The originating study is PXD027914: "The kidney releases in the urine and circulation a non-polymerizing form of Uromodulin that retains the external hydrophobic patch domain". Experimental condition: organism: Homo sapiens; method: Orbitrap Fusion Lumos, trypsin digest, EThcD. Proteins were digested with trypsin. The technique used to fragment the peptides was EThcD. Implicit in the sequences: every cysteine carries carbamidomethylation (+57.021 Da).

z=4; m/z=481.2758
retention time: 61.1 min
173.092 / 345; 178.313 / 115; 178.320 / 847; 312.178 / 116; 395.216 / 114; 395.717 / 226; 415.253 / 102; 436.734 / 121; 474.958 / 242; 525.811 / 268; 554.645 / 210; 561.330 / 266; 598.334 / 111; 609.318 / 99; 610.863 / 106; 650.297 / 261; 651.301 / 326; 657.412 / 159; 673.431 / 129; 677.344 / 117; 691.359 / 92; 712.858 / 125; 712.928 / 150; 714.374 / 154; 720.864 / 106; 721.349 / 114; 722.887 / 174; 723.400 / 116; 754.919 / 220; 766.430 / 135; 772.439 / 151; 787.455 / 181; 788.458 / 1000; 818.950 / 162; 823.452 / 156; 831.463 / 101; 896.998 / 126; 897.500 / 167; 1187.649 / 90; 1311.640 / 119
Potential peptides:
- FINAQGAVAGIQLAHAGRK, 99%
Modified residues: none; Molecular formula: C85H140N28O23; Explained intensity: 30%; Backbone bonds with an ion: 10 of 18; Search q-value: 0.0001; Measured neutral mass: 1921.074 Da
Fragment ions:
525.811  y10(2+)
561.330  y11(2+)
754.919  c15(2+)
554.645  y17(3+)
897.500  c18(2+) M+1
818.950  c17(2+)
823.452  z17(2+)
766.430  z16(2+)
896.998  c18(2+)
312.178  z6(2+)
598.334  c18(3+)
610.863  y12(2+)
415.253  z4
831.463  y17(2+)
1187.649  c12